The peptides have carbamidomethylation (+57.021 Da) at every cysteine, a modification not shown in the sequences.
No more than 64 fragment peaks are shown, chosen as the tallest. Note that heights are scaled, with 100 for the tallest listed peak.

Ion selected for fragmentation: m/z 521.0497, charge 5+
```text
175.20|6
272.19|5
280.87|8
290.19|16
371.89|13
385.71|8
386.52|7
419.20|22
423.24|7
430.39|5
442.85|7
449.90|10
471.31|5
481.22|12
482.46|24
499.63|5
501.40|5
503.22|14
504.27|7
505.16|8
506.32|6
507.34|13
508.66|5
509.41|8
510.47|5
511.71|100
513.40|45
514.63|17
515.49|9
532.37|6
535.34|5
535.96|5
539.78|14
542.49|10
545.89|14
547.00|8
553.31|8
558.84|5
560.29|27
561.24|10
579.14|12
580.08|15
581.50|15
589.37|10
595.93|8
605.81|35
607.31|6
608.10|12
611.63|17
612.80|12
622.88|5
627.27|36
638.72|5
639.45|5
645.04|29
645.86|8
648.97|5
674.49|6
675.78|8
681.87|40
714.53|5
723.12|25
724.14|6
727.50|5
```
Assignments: 175.20 y(1) | 290.19 y(2) | 419.20 y(3) | 589.37 y(5) | 581.50 y(10)++ | 674.49 y(12)++ | 723.12 y(13)++ | 482.46 y(13)+++ | 611.63 y(16)+++ | 423.24 b(4) | 560.29 b(5) | 481.22 b(13)+++ | 272.19 y(2)-H2O | 449.90 b(8)++ or y(12)+++ | 561.24 b(5) M+1
Putative peptide: PGMHHPIQMKPADSEKNNAVEDR - 99%
Mods: none | Molecular formula: C108H173N35O36S2 | Error: -3.9 ppm | Measured neutral mass: 2600.212 Da | Order not fixed by the main ion series: P1-H4, P6-I7, Q8-K10, A12-D13, S14-N18, A19-V20

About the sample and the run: The sample comes from Homo sapiens. Sample details: strain: MCF-10A; material: cells, GFP-CELF1 immunoprecipitate gel band; genotype: overexpression of GFP-tagged wild-type CELF1; extract: trypsin digest. Digestion was done with trypsin. Spectra were acquired by CID fragmentation; the instrument was Orbitrap Fusion Lumos. Expect fragment mass errors of up to 0.5 m/z.